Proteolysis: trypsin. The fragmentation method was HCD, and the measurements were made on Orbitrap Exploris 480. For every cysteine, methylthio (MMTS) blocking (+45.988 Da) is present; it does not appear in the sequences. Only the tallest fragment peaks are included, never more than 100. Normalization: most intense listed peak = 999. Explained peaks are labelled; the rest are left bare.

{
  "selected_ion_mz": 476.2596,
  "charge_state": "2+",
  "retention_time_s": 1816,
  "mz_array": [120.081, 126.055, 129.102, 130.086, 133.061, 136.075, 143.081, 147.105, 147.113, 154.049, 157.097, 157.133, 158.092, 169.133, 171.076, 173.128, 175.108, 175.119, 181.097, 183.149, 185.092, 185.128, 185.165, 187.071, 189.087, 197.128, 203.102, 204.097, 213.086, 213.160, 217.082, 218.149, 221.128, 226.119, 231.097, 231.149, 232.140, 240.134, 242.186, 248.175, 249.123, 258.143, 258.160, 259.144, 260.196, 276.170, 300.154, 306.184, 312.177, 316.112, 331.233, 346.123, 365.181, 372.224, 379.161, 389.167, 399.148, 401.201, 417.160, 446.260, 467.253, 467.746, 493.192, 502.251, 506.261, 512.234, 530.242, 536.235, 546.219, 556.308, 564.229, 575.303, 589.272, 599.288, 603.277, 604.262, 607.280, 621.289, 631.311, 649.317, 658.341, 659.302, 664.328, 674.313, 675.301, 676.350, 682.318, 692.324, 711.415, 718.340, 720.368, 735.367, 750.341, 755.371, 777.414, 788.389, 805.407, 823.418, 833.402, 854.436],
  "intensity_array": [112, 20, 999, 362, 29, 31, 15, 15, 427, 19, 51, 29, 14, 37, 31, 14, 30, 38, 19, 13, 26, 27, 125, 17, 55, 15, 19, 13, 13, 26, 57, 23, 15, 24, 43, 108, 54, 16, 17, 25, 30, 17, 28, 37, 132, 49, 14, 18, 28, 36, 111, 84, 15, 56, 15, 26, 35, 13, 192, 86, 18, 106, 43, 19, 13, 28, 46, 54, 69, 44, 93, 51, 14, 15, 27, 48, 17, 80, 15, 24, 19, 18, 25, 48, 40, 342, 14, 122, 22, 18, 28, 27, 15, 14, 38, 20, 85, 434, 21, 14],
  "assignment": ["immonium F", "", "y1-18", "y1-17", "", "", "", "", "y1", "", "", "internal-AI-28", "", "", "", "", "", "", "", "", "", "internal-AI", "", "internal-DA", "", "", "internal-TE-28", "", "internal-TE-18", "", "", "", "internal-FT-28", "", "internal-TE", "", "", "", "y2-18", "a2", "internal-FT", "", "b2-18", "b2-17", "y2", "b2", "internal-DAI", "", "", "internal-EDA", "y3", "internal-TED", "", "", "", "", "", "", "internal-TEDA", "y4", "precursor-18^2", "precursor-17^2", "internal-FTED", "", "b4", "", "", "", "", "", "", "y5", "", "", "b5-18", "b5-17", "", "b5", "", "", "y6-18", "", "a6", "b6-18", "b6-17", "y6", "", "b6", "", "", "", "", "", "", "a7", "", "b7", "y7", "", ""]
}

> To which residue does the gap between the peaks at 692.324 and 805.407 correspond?
The step is 113.083; leucine or isoleucine (L/I) has residue mass 113.084 and matches it.

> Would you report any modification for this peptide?
Nope.

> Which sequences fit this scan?
1. KFTEDAIK: 99%

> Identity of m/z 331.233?
Peak m/z 331.233 -> y3: the last 3 residues (AIK), charge 1+.

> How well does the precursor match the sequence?
Calc. m/z 476.2609, error -2.8 ppm.